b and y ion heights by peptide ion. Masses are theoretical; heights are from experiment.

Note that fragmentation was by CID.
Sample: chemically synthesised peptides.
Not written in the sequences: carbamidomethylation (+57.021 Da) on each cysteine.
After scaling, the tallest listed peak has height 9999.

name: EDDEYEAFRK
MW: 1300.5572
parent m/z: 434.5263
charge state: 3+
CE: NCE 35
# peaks
147.113 -> 46 y_1+;
152.111 -> 28 y_2++;
225.645 -> 344 y_3++;
245.077 -> 649 b_2+;
261.163 -> 1064 y_4++;
303.214 -> 19 y_2+;
325.685 -> 1997 y_5++;
360.104 -> 11 b_3+;
407.216 -> 9999 y_6++;
450.282 -> 22 y_3+;
471.738 -> 1758 y_7++;
489.146 -> 80 b_4+;
521.319 -> 74 y_4+;
529.251 -> 3152 y_8++;
578.233 -> 187 b_9++;
586.765 -> 175 y_9++;
650.362 -> 19 y_5+;
652.210 -> 7 b_5+;
781.252 -> 14 b_6+

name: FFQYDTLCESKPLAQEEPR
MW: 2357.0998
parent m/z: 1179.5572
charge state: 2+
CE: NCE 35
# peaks
401.214 -> 185 y_3+;
423.203 -> 201 b_3+;
530.257 -> 244 y_4+;
534.296 -> 5 y_9++;
577.812 -> 65 y_10++;
586.266 -> 241 b_4+;
642.333 -> 52 y_11++;
658.315 -> 652 y_5+;
701.293 -> 343 b_5+;
710.316 -> 10 b_11++;
722.348 -> 217 y_12++;
729.353 -> 976 y_6+;
758.842 -> 31 b_12++;
778.891 -> 147 y_13++;
802.341 -> 241 b_6+;
815.385 -> 53 b_13++;
829.414 -> 1494 y_14++;
842.437 -> 246 y_7+;
886.928 -> 446 y_15++;
914.932 -> 37 b_15++;
915.425 -> 547 b_7+;
939.489 -> 9999 y_8+;
968.459 -> 995 y_16++;
979.454 -> 53 b_16++;
1067.584 -> 1429 y_9+;
1075.455 -> 336 b_8+;
1092.501 -> 22 b_18++;
1106.023 -> 281 y_18++;
1154.616 -> 2455 y_10+;
1204.498 -> 576 b_9+;
1283.659 -> 1304 y_11+;
1291.530 -> 586 b_10+;
1419.625 -> 653 b_11+;
1443.690 -> 2678 y_12+;
1516.678 -> 95 b_12+;
1556.774 -> 927 y_13+;
1629.762 -> 200 b_13+;
1657.821 -> 1182 y_14+;
1700.799 -> 344 b_14+;
1772.848 -> 565 y_15+;
1828.857 -> 161 b_15+;
1935.912 -> 301 y_16+;
1957.900 -> 385 b_16+

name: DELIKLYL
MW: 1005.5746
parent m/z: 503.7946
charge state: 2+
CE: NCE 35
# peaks
245.077 -> 6821 b_2+;
295.165 -> 1327 y_2+;
300.174 -> 2 b_5++;
356.716 -> 62 b_6++;
358.161 -> 5268 b_3+;
381.760 -> 688 y_6++;
408.249 -> 607 y_3+;
438.247 -> 959 b_7++;
446.281 -> 71 y_7++;
471.245 -> 5048 b_4+;
536.344 -> 8041 y_4+;
599.340 -> 387 b_5+;
649.428 -> 8871 y_5+;
712.424 -> 1759 b_6+;
762.512 -> 9999 y_6+;
875.487 -> 5839 b_7+;
891.555 -> 8 y_7+

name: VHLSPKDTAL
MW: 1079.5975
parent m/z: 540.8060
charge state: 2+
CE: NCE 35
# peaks
203.139 -> 235 y_2+;
237.135 -> 7455 b_2+;
274.158 -> 6 y_5++;
304.187 -> 139 y_3+;
350.219 -> 5302 b_3+;
366.200 -> 585 y_7++;
389.216 -> 742 b_7++;
419.214 -> 456 y_4+;
437.251 -> 2180 b_4+;
439.740 -> 407 b_8++;
475.259 -> 3340 b_9++;
491.272 -> 5317 y_9++;
534.303 -> 38 b_5+;
547.309 -> 338 y_5+;
644.361 -> 2820 y_6+;
662.398 -> 303 b_6+;
731.393 -> 5610 y_7+;
777.425 -> 512 b_7+;
844.477 -> 9999 y_8+;
878.473 -> 508 b_8+;
949.510 -> 1305 b_9+;
981.536 -> 17 y_9+

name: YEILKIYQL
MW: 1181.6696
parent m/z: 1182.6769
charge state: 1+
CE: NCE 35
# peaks
406.197 -> 1568 b_3+;
423.224 -> 32 y_3+;
519.281 -> 1598 b_4+;
647.376 -> 2055 b_5+;
664.403 -> 1132 y_5+;
760.460 -> 9999 b_6+;
777.487 -> 1003 y_6+;
890.571 -> 1005 y_7+;
923.524 -> 6459 b_7+;
1019.614 -> 115 y_8+;
1051.582 -> 7304 b_8+

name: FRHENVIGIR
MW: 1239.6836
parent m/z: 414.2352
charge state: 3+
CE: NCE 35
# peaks
173.116 -> 9 y_3++;
175.119 -> 352 y_1+;
221.121 -> 211 b_3++;
229.658 -> 316 y_4++;
279.192 -> 72 y_5++;
285.643 -> 918 b_4++;
288.203 -> 315 y_2+;
304.177 -> 272 b_2+;
336.214 -> 41 y_6++;
342.664 -> 4528 b_5++;
345.224 -> 7187 y_3+;
392.198 -> 9999 b_6++;
400.735 -> 80 y_7++;
441.236 -> 1216 b_3+;
448.741 -> 1909 b_7++;
458.309 -> 7114 y_4+;
469.264 -> 409 y_8++;
477.251 -> 387 b_8++;
547.315 -> 195 y_9++;
557.377 -> 1246 y_5+;
570.278 -> 343 b_4+;
671.420 -> 530 y_6+;
684.321 -> 663 b_5+;
783.390 -> 991 b_6+;
800.462 -> 53 y_7+;
896.474 -> 5 b_7+;
937.521 -> 5 y_8+;
953.495 -> 23 b_8+

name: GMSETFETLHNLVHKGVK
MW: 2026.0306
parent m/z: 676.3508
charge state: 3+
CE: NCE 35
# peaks
189.069 -> 19 b_2+;
216.152 -> 111 y_4++;
246.181 -> 60 y_2+;
276.101 -> 655 b_3+;
303.203 -> 173 y_3+;
334.216 -> 253 y_6++;
405.144 -> 272 b_4+;
431.298 -> 109 y_4+;
447.780 -> 245 y_8++;
506.192 -> 605 b_5+;
516.309 -> 776 y_9++;
567.250 -> 156 b_10++;
568.357 -> 1067 y_5+;
572.851 -> 631 y_10++;
623.375 -> 1709 y_11++;
624.272 -> 357 b_11++;
653.260 -> 483 b_6+;
667.425 -> 2340 y_6+;
687.896 -> 1692 y_12++;
730.348 -> 199 b_13++;
761.430 -> 6401 y_13++;
780.509 -> 223 y_7+;
782.303 -> 145 b_7+;
798.877 -> 466 b_14++;
811.954 -> 9999 y_14++;
862.925 -> 538 b_15++;
883.350 -> 590 b_8+;
891.436 -> 216 b_16++;
894.552 -> 705 y_8+;
996.434 -> 46 b_9+;
1031.611 -> 65 y_9+;
1133.493 -> 65 b_10+;
1360.620 -> 33 b_12+;
1459.689 -> 27 b_13+

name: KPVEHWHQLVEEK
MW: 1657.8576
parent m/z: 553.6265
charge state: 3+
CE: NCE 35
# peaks
203.103 -> 13 y_3++;
226.155 -> 145 b_2+;
276.155 -> 1501 y_2+;
296.166 -> 49 b_5++;
309.179 -> 26 y_5++;
325.223 -> 83 b_3+;
373.208 -> 106 y_6++;
389.206 -> 96 b_6++;
405.198 -> 279 y_3+;
441.738 -> 737 y_7++;
454.266 -> 768 b_4+;
457.735 -> 812 b_7++;
504.266 -> 439 y_4+;
521.765 -> 942 b_8++;
534.777 -> 1592 y_8++;
578.307 -> 540 b_9++;
591.325 -> 594 b_5+;
603.307 -> 476 y_9++;
617.350 -> 527 y_5+;
627.841 -> 886 b_10++;
667.828 -> 347 y_10++;
692.362 -> 4726 b_11++;
717.362 -> 848 y_11++;
745.409 -> 708 y_6+;
756.883 -> 1448 b_12++;
765.889 -> 9999 y_12++;
777.404 -> 1127 b_6+;
882.468 -> 384 y_7+;
914.463 -> 206 b_7+;
1042.522 -> 61 b_8+;
1068.547 -> 104 y_8+;
1155.606 -> 5 b_9+;
1205.606 -> 44 y_9+;
1254.674 -> 15 b_10+;
1334.649 -> 7 y_10+

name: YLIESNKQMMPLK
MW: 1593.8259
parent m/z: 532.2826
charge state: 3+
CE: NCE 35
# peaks
260.197 -> 44 y_2+;
277.155 -> 983 b_2+;
310.169 -> 25 y_5++;
357.250 -> 254 y_3+;
374.198 -> 67 y_6++;
390.239 -> 114 b_3+;
424.729 -> 51 b_7++;
438.246 -> 71 y_7++;
488.290 -> 258 y_4+;
495.267 -> 44 y_8++;
519.281 -> 119 b_4+;
538.783 -> 123 y_9++;
554.279 -> 70 b_9++;
603.305 -> 889 y_10++;
606.313 -> 25 b_5+;
619.331 -> 248 y_5+;
659.846 -> 9999 y_11++;
668.325 -> 47 b_11++;
716.389 -> 804 y_12++;
720.356 -> 50 b_6+;
724.867 -> 71 b_12++;
747.389 -> 116 y_6+;
848.451 -> 97 b_7+;
875.484 -> 2 y_7+;
976.510 -> 30 b_8+;
989.527 -> 1 y_8+;
1076.559 -> 1 y_9+;
1107.550 -> 9 b_9+;
1205.602 -> 1 y_10+;
1238.591 -> 7 b_10+

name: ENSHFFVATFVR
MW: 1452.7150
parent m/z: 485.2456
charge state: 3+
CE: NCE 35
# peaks
175.119 -> 298 y_1+;
211.132 -> 2480 y_3++;
244.093 -> 65 b_2+;
261.655 -> 1387 y_4++;
274.187 -> 1537 y_2+;
297.174 -> 2363 y_5++;
331.125 -> 69 b_3+;
346.708 -> 352 y_6++;
381.664 -> 525 b_6++;
420.242 -> 204 y_7++;
421.256 -> 4182 y_3+;
431.198 -> 1784 b_7++;
466.717 -> 2610 b_8++;
468.184 -> 262 b_4+;
517.241 -> 912 b_9++;
522.303 -> 7099 y_4+;
562.306 -> 65 y_9++;
590.775 -> 187 b_10++;
593.341 -> 9999 y_5+;
605.822 -> 677 y_10++;
615.252 -> 119 b_5+;
640.309 -> 54 b_11++;
692.409 -> 955 y_6+;
762.321 -> 352 b_6+;
839.477 -> 63 y_7+;
861.389 -> 723 b_7+;
932.426 -> 356 b_8+;
1033.474 -> 26 b_9+

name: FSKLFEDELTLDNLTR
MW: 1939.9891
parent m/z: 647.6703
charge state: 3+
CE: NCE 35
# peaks
195.129 -> 15 y_3++;
235.108 -> 153 b_2+;
276.167 -> 1858 y_2+;
309.664 -> 141 y_5++;
312.181 -> 36 b_5++;
363.203 -> 803 b_3+;
366.206 -> 876 y_6++;
389.251 -> 1042 y_3+;
416.730 -> 1996 y_7++;
434.216 -> 238 b_7++;
473.272 -> 987 y_8++;
476.287 -> 1066 b_4+;
498.737 -> 892 b_8++;
503.294 -> 2358 y_4+;
537.793 -> 436 y_9++;
555.279 -> 3430 b_9++;
595.307 -> 407 y_10++;
605.803 -> 3747 b_10++;
618.321 -> 9999 y_5+;
623.355 -> 1045 b_5+;
659.828 -> 246 y_11++;
662.345 -> 1647 b_11++;
719.859 -> 3508 b_12++;
731.405 -> 5707 y_6+;
733.362 -> 443 y_12++;
752.398 -> 1235 b_6+;
776.880 -> 748 b_13++;
789.904 -> 154 y_13++;
832.452 -> 6943 y_7+;
833.422 -> 6547 b_14++;
867.425 -> 892 b_7+;
883.946 -> 2517 b_15++;
897.468 -> 192 y_15++;
945.536 -> 647 y_8+;
996.467 -> 2175 b_8+;
1074.579 -> 43 y_9+;
1109.551 -> 1899 b_9+;
1189.606 -> 39 y_10+;
1210.599 -> 794 b_10+;
1323.683 -> 44 b_11+

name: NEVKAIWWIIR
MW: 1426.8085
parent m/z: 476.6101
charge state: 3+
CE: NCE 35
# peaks
175.119 -> 301 y_1+;
201.147 -> 336 y_3++;
236.132 -> 15 b_4++;
244.093 -> 1828 b_2+;
288.203 -> 2293 y_2+;
294.187 -> 2514 y_4++;
328.192 -> 262 b_6++;
343.161 -> 662 b_3+;
387.227 -> 2336 y_5++;
401.287 -> 5444 y_3+;
421.232 -> 2385 b_7++;
443.769 -> 197 y_6++;
471.256 -> 11 b_4+;
479.287 -> 33 y_7++;
514.272 -> 1154 b_8++;
542.293 -> 274 b_5+;
543.335 -> 2031 y_8++;
570.814 -> 543 b_9++;
587.366 -> 5688 y_4+;
592.869 -> 9999 y_9++;
627.356 -> 278 b_10++;
655.377 -> 1708 b_6+;
657.390 -> 884 y_10++;
773.446 -> 911 y_5+;
841.457 -> 1299 b_7+;
886.530 -> 45 y_6+;
957.567 -> 162 y_7+;
1027.536 -> 332 b_8+;
1140.620 -> 38 b_9+;
1253.704 -> 1 b_10+

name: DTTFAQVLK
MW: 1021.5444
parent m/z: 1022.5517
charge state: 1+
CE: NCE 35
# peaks
318.130 -> 135 b_3+;
359.265 -> 1278 y_3+;
465.198 -> 574 b_4+;
487.324 -> 1501 y_4+;
536.235 -> 2729 b_5+;
558.361 -> 2602 y_5+;
664.294 -> 3532 b_6+;
705.429 -> 1754 y_6+;
763.362 -> 9311 b_7+;
806.477 -> 2097 y_7+;
876.446 -> 3159 b_8+;
907.525 -> 9999 y_8+